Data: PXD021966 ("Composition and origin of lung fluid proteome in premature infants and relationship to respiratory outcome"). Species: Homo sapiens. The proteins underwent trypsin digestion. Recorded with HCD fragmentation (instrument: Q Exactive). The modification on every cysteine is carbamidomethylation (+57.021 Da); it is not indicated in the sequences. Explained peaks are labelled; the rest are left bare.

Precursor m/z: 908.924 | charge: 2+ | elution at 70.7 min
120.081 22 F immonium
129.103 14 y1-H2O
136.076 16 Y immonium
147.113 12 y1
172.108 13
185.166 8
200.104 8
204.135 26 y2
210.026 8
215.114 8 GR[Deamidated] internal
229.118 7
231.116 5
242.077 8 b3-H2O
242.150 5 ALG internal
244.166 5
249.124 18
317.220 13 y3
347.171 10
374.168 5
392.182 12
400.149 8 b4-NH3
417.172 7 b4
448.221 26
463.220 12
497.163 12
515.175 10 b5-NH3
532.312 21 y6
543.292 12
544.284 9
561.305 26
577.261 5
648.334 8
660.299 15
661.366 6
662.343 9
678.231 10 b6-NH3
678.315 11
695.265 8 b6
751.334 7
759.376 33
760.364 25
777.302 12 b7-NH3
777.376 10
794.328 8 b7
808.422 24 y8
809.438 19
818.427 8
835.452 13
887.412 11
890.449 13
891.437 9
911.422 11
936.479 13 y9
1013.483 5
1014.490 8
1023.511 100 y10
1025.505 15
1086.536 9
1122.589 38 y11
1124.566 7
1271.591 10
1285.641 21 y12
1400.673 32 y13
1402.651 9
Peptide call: DSGR[Deamidated]DYVSQFEGSALGK
Posterior probability: 90%
Calculated monoisotopic mass: 1815.8275 Da
Intensity explained: 48%
Backbone bonds with an ion: 10 of 16
Protein match: Apolipoprotein A-I (APOA1, P02647)
Position in protein: 48-64
Taxon: Homo sapiens
Measured neutral mass: 1815.833 Da
Order not shown by the fragments: D1-R4, F10-E11, G12-A14